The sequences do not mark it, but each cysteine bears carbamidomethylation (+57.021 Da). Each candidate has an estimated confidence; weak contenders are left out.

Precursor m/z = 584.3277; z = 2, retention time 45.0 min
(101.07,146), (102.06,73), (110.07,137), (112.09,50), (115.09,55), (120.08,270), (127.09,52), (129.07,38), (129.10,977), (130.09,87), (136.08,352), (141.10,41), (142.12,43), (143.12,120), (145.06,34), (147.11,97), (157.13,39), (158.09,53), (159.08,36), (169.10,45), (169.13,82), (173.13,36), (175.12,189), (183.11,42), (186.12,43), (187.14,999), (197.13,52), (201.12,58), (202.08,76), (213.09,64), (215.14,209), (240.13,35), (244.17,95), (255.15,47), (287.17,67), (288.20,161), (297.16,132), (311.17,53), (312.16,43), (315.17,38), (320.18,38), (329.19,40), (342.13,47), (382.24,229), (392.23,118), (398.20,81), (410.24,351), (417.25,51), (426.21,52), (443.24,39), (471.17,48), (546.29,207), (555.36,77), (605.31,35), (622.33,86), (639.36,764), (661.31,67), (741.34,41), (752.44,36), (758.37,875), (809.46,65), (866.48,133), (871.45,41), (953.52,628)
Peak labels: 112.09 (imm R-NH3), 158.09 (y1-NH3), 175.12 (y1), 187.14 (a2), 197.13 (b2-H2O), 202.08 (int(SGG)), 215.14 (b2), 255.15 (y2-NH3), 311.17 (int(PVN)), 312.16 (y3-NH3), 315.17 (int(LSGG)), 320.18 (y6(2+)), 329.19 (y3), 398.20 (b5-H2O), 426.21 (y4-NH3), 443.24 (y4), 622.33 (y6-NH3), 639.36 (y6), 752.44 (y7), 809.46 (y8), 866.48 (y9), 953.52 (y10)
Likeliest peptide: TLSGGIPVNGPR - confident
Molecular formula: C50H86N16O16 | Theoretical neutral mass: 1166.6408 Da | Precursor error: +0.1 ppm | Backbone bonds with an ion: 8 of 11 | From protein: Guanylate-binding protein 2 (GBP2, P32456) | Organism: Homo sapiens | Precursor neutral mass: 1166.641 Da

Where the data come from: Sampled organism(s): Homo sapiens. Recorded for this sample: material: peripheral blood mononuclear cells; treatment: inflammatory stimulation; extract: cytoplasmic protein fraction; method: Q Exactive, shotgun LC-MS/MS. The digest was prepared with trypsin. Peptides were fragmented with HCD.